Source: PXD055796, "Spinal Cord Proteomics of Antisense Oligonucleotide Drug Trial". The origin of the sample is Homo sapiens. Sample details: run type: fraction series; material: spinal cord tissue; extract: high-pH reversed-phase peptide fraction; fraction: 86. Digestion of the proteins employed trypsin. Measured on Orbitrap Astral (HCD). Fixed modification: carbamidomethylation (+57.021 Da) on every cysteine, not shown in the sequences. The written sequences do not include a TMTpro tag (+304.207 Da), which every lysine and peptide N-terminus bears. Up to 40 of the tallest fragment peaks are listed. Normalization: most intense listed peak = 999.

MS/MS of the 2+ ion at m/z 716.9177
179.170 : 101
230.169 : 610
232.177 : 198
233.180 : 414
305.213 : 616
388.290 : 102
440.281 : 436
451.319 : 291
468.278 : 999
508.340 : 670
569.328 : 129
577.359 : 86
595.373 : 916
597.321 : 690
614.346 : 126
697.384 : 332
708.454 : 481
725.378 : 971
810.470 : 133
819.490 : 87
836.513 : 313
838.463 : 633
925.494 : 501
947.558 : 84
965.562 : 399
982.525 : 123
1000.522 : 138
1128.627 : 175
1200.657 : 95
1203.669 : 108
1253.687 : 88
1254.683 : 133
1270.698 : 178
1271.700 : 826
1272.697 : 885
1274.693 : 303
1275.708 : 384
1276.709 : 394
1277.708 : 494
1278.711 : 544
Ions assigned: {"451.319": "y1", "508.340": "y2", "595.373": "y3", "708.454": "y4", "836.513": "y5", "965.562": "y6", "468.278": "b1", "597.321": "b2", "725.378": "b3", "838.463": "b4", "925.494": "b5", "577.359": "y3-18", "819.490": "y5-17", "440.281": "a1", "569.328": "a2", "697.384": "a3", "810.470": "a4", "305.213": "tag ion"}
Assignment: YEQLSGK - near certain
Chemical formula: C52[13C]14H107N11[15N]4O19
Monoisotopic mass: 1431.8219 Da
Error: -0.7 ppm
Intensity explained: 57%
Bonds covered: 6 of 6
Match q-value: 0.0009
Taxon: Homo sapiens
Peptide ends: one end was not made by the enzyme